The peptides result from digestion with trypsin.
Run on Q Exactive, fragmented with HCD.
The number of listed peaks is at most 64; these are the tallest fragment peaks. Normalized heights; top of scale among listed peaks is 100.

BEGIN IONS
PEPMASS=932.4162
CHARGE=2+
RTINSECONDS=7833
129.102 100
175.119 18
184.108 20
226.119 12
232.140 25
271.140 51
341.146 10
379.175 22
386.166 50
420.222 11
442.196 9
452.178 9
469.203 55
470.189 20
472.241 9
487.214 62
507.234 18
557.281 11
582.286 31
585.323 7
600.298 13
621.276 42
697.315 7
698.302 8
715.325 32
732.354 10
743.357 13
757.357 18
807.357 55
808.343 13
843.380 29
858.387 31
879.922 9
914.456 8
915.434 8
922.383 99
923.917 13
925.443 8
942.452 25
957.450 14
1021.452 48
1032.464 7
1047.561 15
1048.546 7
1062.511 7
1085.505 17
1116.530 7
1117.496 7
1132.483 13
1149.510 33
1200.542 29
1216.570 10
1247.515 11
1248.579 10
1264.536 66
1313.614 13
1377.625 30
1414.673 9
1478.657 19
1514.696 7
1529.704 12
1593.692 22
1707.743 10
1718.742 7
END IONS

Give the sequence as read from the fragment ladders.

With m/z 932.4162 and charge 2+, the precursor has a neutral mass of 1862.818 Da.

For the y series, read from the C-terminus and start from water plus a proton (19.018):
y1 175.119: +156.101 = R
y2 232.140: +57.021 = G
y3 379.175: +147.035 = M(+15.99)
y4 507.234: +128.059 = Q
y5 621.276: +114.042 = N
y6 807.357: +186.081 = W
y7 922.383: +115.026 = D
y8 1021.452: +99.069 = V
y9 1149.510: +128.058 = Q
y10 1264.536: +115.026 = D
y11 1377.625: +113.089 = L/I
y12 1478.657: +101.032 = T
y13 1593.692: +115.035 = D
y14 1707.743: +114.051 = N
Going from the last y ion to the whole peptide (MH+): 156.08 = V with the terminal +57.02

Start at 1.007 (a proton) and follow the b series from the N-terminus:
b2 271.140: +270.133 = a gap, perhaps N + R
b3 386.166: +115.026 = D
b4 487.214: +101.048 = T
b5 600.298: +113.084 = L/I
b6 715.325: +115.027 = D
b7 843.380: +128.055 = Q
b8 942.452: +99.072 = V

The spectrum is assigned to (cam)-VNDTLDQVDWNQM(ox)GR, calculated mass 1862.822 Da. The masses do not tell L from I, so that choice is not read from the ladders.

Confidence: highly likely
Explained peaks: 129.102 (a1+), 175.119 (y1+), 232.140 (y2+), 271.140 (b2+), 379.175 (y3+), 386.166 (b3+), 469.203 (b4-H2O+), 470.189 (b4-NH3+), 487.214 (b4+), 507.234 (y4+), 557.281 (y5-CH4SO+), 582.286 (b5-H2O+), 600.298 (b5+), 621.276 (y5+), 697.315 (b6-H2O+), 698.302 (b6-NH3+), 715.325 (b6+), 743.357 (y6-CH4SO+), 807.357 (y6+), 843.380 (b7+), 858.387 (y7-CH4SO+), 914.456 (a8+), 922.383 (y7+), 942.452 (b8+), 957.450 (y8-CH4SO+), 1021.452 (y8+), 1085.505 (y9-CH4SO+), 1132.483 (y9-NH3+), 1149.510 (y9+), 1200.542 (y10-CH4SO+), 1247.515 (y10-NH3+), 1264.536 (y10+), 1313.614 (y11-CH4SO+), 1377.625 (y11+), 1414.673 (y12-CH4SO+), 1478.657 (y12+), 1529.704 (y13-CH4SO+), 1593.692 (y13+), 1707.743 (y14+)